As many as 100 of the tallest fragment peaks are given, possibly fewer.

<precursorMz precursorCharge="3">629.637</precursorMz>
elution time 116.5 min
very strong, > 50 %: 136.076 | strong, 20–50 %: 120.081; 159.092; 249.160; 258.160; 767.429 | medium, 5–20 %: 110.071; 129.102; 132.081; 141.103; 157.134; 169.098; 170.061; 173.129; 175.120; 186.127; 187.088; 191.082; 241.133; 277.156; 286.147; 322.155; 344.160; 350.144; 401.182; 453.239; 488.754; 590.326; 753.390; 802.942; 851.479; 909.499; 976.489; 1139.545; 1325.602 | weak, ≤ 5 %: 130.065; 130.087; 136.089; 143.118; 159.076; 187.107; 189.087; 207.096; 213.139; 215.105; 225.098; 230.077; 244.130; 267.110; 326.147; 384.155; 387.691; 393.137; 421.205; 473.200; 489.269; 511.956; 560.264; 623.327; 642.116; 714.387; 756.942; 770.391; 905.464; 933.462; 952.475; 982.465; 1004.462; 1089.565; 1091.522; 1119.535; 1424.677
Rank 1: LYWVDAYFDKIEHST (95%)
Modified residues: none | Explained intensity: 50% | Peptide ends: one end was not made by the enzyme | Residues the ladder does not order: L1-Y2, D5-A6, F8-D9, K10-I11, S14-T15
Annotation: 207.096: y2 | 344.160: y3 | 473.200: y4 | 714.387: y6 | 976.489: y8 | 1139.545: y9 | 1325.602: y11 | 1424.677: y12 | 277.156: b2 | 189.087: y2-H2O | 326.147: y3-H2O | 249.160: a2 | 187.107: internal VD-CO | 215.105: internal VD | 225.098: internal HS | 244.130: internal DK | 267.110: internal EH | 401.182: internal WVD | 110.071: immonium H | 120.081: immonium F | 136.076: immonium Y | 159.092: immonium W

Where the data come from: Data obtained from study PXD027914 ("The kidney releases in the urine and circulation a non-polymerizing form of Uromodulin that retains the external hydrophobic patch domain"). The analysed material came from Homo sapiens. Sample details: material: urine; method: Orbitrap Exploris 480, FAIMS 3 compensation voltages, 180 min gradient. Protein digestion was performed with trypsin. The experiment used HCD for fragmentation.